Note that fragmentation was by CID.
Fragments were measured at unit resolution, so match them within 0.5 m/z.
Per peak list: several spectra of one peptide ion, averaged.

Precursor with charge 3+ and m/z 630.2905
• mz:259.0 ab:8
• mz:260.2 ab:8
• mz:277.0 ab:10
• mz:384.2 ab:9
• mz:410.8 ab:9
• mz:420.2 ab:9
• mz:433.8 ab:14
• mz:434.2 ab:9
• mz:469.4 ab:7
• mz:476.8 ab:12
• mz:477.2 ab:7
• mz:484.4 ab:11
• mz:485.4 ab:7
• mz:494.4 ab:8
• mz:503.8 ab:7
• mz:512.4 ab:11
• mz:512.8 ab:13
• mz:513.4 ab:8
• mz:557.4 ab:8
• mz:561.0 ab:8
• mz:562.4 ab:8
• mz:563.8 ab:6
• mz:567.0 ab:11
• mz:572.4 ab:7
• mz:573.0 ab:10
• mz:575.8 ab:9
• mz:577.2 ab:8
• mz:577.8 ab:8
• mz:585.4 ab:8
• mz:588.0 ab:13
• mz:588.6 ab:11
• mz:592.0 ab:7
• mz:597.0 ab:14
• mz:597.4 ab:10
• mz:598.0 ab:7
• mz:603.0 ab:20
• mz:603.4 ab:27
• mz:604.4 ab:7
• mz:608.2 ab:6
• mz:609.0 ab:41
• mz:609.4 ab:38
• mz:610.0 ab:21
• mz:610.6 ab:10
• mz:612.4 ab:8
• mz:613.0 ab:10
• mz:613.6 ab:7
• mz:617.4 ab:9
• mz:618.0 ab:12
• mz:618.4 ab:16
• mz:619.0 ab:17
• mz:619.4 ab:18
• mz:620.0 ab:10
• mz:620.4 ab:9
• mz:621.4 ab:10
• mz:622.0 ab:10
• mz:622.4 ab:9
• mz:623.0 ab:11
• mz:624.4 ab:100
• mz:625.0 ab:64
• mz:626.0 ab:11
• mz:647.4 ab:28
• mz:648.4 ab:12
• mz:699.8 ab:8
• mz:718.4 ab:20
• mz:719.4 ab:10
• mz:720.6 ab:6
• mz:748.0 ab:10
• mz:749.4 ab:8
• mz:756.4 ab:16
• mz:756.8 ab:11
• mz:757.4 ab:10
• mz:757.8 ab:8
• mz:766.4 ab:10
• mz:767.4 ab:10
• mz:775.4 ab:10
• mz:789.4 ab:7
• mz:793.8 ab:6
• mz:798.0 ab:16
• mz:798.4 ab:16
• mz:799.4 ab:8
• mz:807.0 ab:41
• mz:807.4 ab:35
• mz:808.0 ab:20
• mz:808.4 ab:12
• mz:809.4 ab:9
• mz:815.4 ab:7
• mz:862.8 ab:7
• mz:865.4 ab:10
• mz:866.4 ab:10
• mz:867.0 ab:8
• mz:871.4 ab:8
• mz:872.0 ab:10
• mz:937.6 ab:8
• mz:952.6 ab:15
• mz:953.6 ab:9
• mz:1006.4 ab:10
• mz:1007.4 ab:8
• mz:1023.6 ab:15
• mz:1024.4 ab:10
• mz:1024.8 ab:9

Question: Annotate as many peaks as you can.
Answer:
260.2 → y2
277.0 → b2
469.4 → b8++
476.8 → y8++
484.4 → y4
512.4 → y9++
622.0 → b11++
624.4 → p-H2O+++
647.4 → y5
648.4 → y5 M+1
718.4 → y6
719.4 → y6 M+1
749.4 → b6-H2O
756.4 → y13++
767.4 → b6
807.0 → y14++
815.4 → b14++
865.4 → y7
871.4 → y15++
952.6 → y8
953.6 → y8 M+1
1023.6 → y9

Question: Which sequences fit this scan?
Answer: M[Oxidation]ETNM[Oxidation]QVASFAYSHIK
Confidence in the match: 99%